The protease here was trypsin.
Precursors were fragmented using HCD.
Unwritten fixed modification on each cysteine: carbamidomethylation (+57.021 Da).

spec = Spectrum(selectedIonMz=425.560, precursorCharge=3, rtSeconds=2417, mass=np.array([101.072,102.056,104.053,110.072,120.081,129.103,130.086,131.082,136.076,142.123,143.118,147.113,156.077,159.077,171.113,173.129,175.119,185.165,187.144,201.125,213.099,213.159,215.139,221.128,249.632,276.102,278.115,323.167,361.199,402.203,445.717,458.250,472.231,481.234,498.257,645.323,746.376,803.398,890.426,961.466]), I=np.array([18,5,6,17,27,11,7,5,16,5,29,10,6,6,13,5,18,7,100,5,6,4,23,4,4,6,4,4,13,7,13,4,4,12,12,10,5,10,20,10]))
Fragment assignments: 175.119 is y1, 361.199 is y2, 498.257 is y3, 249.632 is y3++, 645.323 is y4, 323.167 is y4++, 746.376 is y5, 803.398 is y6, 402.203 is y6++, 890.426 is y7, 445.717 is y7++, 961.466 is y8, 481.234 is y8++, 215.139 is b2, 472.231 is y8-H2O++, 187.144 is a2, 131.082 is internal AS-CO, 143.118 is internal VA-CO, 159.077 is internal AS, 171.113 is internal VA, 185.165 is internal LV-CO, 213.159 is internal LV, 110.072 is immonium H, 120.081 is immonium F
Proposed sequence: TLVASGTFHWR
P(correct): 0.99
Other possibilities: none close
Mods: none; Calculated mass: 1273.6568 Da; Backbone bonds with an ion: 9 of 10; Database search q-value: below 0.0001